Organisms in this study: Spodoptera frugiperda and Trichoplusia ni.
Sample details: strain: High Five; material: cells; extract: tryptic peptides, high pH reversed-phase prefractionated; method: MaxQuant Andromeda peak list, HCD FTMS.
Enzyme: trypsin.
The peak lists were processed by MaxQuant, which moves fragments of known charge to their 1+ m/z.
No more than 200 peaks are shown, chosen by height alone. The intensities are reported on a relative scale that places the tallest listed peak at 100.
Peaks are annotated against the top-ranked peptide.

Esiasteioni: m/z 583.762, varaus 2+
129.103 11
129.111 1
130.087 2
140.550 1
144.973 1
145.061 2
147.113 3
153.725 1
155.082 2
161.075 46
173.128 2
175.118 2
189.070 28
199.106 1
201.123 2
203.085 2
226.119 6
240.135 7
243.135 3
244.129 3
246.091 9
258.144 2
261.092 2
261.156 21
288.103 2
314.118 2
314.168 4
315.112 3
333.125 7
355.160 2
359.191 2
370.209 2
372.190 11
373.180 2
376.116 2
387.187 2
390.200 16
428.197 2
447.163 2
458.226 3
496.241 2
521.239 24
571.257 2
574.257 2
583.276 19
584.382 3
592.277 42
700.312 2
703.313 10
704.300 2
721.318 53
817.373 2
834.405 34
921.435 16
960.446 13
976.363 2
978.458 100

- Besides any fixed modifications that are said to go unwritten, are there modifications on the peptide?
  The answer is no.

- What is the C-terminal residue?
  K (lysine).

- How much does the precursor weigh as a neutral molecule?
  1165.509 Da; that is (m/z − 1.00728) times 2.

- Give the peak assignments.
  147.113 (y1 +K), 261.156 (y2 +N), 390.200 (y3 +E), 521.239 (y4 +M), 592.277 (y5 +A), 721.318 (y6 +E), 834.405 (y7 +L), 921.435 (y8 +S), 978.458 (y9 +G), 189.070 (b2 +GM), 246.091 (b3 +G), 333.125 (b4 +S), 129.103 (y1-H2O), 130.087 (y1-NH3), 244.129 (y2-NH3), 372.190 (y3-H2O), 703.313 (y6-H2O), 704.300 (y6-NH3), 817.373 (y7-NH3), 960.446 (y9-H2O), 315.112 (b4-H2O), 428.197 (b5-H2O), 161.075 (a2), 145.061 (internal GS), 173.128 (internal SL-CO), 201.123 (internal SL), 203.085 (internal AM), 240.135 (internal GSL-H2O), 243.135 (internal LE), 258.144 (internal GSL), 261.092 (internal ME), 387.187 (internal GSLE)

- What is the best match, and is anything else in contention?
  GMGSLEAMENK, probability 0.99

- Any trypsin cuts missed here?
  The peptide contains none.